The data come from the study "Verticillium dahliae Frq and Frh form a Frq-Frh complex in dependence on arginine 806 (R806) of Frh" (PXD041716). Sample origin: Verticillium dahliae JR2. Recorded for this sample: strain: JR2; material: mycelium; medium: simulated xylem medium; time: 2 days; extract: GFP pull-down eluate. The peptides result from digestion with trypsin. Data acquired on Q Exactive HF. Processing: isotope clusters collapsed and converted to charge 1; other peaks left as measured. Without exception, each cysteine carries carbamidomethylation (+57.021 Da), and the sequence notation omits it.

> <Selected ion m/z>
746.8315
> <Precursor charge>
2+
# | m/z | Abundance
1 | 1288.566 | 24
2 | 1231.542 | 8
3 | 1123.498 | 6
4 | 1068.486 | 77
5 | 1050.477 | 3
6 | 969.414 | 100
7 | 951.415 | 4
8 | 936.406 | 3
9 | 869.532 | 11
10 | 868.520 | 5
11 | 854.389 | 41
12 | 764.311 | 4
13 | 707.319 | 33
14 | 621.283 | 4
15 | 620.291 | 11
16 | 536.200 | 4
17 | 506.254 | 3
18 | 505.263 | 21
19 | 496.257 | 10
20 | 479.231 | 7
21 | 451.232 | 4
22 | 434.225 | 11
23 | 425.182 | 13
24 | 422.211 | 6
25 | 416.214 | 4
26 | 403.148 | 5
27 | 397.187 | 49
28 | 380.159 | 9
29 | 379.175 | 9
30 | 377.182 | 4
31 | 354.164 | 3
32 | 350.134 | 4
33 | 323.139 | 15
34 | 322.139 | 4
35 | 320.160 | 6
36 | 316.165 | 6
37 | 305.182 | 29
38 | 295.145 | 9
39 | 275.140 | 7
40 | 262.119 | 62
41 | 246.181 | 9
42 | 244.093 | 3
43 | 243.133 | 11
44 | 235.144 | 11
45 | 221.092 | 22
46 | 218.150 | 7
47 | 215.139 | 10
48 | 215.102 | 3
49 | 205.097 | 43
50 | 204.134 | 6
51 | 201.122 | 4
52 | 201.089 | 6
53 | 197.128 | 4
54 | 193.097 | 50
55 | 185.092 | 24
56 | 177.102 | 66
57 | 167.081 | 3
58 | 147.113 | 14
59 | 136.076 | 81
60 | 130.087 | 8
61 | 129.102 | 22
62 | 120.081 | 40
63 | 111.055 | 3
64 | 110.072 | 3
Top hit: GFGYVDFSDAESAK, probability 0.99
Calculated monoisotopic mass: 1491.6518 Da; Precursor error: -2.2 ppm; Intensity explained: 80%; Bonds covered: 12 of 13; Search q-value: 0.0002; From protein: RRM domain-containing protein (BJF96_g4806, A0A2J8C4H8); Organism: Verticillium dahliae; Order taken from the database: G1-F2
Labelled peaks: 120.08 -> Imm-F; 129.10 -> y(1)-H2O; 130.09 -> y(1)-NH3; 136.08 -> Imm-Y; 147.11 -> y(1); 177.10 -> a(2); 193.10 -> int GY-CO; 201.09 -> int AE; 201.12 -> y(2)-NH3; 205.10 -> b(2); 215.10 -> int VD; 218.15 -> y(2); 221.09 -> int GY; 262.12 -> b(3); 305.18 -> y(3); 320.16 -> int GYV; 350.13 -> int DFS; 354.16 -> y(7)²⁺; 397.19 -> a(4); 403.15 -> int SDAE; 416.21 -> y(4)-H2O; 425.18 -> b(4); 434.23 -> y(4); 505.26 -> y(5); 620.29 -> y(6); 707.32 -> y(7); 854.39 -> y(8); 951.42 -> y(9)-H2O; 969.41 -> y(9); 1050.48 -> y(10)-H2O; 1068.49 -> y(10); 1231.54 -> y(11); 1288.57 -> y(12)